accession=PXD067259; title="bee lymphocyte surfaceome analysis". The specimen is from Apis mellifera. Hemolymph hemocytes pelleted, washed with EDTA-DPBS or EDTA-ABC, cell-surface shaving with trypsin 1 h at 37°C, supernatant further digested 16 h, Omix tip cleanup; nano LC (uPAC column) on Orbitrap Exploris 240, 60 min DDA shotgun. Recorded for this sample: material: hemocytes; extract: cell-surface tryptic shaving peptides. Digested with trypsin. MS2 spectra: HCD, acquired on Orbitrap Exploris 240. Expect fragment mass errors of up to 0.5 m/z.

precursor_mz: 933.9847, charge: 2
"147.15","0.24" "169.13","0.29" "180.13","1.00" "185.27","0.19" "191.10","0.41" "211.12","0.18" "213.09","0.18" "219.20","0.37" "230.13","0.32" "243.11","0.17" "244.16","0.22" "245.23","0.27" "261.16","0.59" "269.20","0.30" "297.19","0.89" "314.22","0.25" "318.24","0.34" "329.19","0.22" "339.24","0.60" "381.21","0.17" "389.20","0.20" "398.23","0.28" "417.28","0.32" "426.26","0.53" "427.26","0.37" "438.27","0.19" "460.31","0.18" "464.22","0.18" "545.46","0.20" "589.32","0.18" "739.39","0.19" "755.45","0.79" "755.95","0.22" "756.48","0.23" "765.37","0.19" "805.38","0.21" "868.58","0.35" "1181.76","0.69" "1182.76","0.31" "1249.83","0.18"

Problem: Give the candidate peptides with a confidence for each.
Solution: IM(+15.99)PAQEPTDLPLQVGNK
Reliability: very high
Lower-ranked matches: none

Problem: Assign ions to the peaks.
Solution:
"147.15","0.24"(y1) "169.13","0.29"(n/a) "180.13","1.00"(n/a) "185.27","0.19"(n/a) "191.10","0.41"(n/a) "211.12","0.18"(n/a) "213.09","0.18"(n/a) "219.20","0.37"(n/a) "230.13","0.32"(n/a) "243.11","0.17"(b2-H2O) "244.16","0.22"(y2-NH3 or b2-NH3) "245.23","0.27"(n/a) "261.16","0.59"(y2 or b2) "269.20","0.30"(n/a) "297.19","0.89"(n/a) "314.22","0.25"(n/a) "318.24","0.34"(y3) "329.19","0.22"(n/a) "339.24","0.60"(n/a) "381.21","0.17"(n/a) "389.20","0.20"(n/a) "398.23","0.28"(n/a) "417.28","0.32"(y4) "426.26","0.53"(n/a) "427.26","0.37"(n/a) "438.27","0.19"(n/a) "460.31","0.18"(n/a) "464.22","0.18"(n/a) "545.46","0.20"(y5) "589.32","0.18"(n/a) "739.39","0.19"(n/a) "755.45","0.79"(y7) "755.95","0.22"(n/a) "756.48","0.23"(n/a) "765.37","0.19"(b7-H2O) "805.38","0.21"(n/a) "868.58","0.35"(y8) "1181.76","0.69"(y11) "1182.76","0.31"(y11 iso1) "1249.83","0.18"(n/a)

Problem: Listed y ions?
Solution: y1, y3, y4, y5, y7, y8 and y11.

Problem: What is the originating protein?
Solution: Calcium-transporting ATPase (LOC551261, A0A7M7MM31), residues 495 to 511.

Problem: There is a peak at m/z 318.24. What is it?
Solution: The identity of the m/z 318.24 peak is y3: the last 3 residues (GNK), charge 1+.